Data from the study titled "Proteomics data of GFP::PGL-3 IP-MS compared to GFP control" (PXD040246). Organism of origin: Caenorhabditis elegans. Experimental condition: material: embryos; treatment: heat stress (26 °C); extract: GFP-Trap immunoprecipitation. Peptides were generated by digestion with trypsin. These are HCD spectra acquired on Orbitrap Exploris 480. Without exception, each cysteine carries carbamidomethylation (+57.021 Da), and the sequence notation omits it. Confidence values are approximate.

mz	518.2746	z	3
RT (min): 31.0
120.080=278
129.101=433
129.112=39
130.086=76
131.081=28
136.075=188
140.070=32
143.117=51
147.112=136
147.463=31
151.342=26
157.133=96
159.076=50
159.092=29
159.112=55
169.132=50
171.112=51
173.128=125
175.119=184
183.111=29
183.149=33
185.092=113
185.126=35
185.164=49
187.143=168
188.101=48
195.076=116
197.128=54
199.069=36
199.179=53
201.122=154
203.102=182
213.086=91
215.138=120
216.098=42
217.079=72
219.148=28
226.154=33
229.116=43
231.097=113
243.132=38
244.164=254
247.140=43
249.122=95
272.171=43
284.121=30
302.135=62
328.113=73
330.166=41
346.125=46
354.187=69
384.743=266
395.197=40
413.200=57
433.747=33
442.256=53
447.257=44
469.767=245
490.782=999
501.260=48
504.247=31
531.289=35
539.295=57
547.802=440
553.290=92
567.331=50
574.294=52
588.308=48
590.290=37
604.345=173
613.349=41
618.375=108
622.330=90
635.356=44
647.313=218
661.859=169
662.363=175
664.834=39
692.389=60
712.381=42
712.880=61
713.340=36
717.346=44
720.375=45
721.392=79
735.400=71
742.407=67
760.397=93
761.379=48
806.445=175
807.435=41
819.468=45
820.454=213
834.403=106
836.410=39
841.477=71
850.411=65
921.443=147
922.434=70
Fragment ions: 129.112 imm(R) | 175.119 y1 | 203.102 a2 | 213.086 b2-H2O | 231.097 b2 | 272.171 y2 | 284.121 internal PDA | 328.113 b3-H2O | 330.166 internal TDL | 346.125 b3 | 384.743 y7++ | 433.747 y8-NH3++ | 442.256 y8++ | 490.782 y9++ | 539.295 y10-NH3++ | 547.802 y10++ | 567.331 y5-NH3 | 604.345 y11++ | 661.859 y12++ | 662.363 y12++ 13C | 712.381 y13++ | 712.880 y13++ 13C
ID: ETDLNPDAIGVRPR
Confidence in the match: 99%
Calculated monoisotopic mass: 1551.8005 Da; Mass error: +0.9 ppm; Backbone bonds with an ion: 9 of 13; Protein match: Probable pre-mRNA-splicing factor ATP-dependent RNA helicase mog-5 (mog-5, Q09530); Taxon: Caenorhabditis elegans; Neutral mass: 1551.802 Da; Order not fixed by the main ion series: A8-R12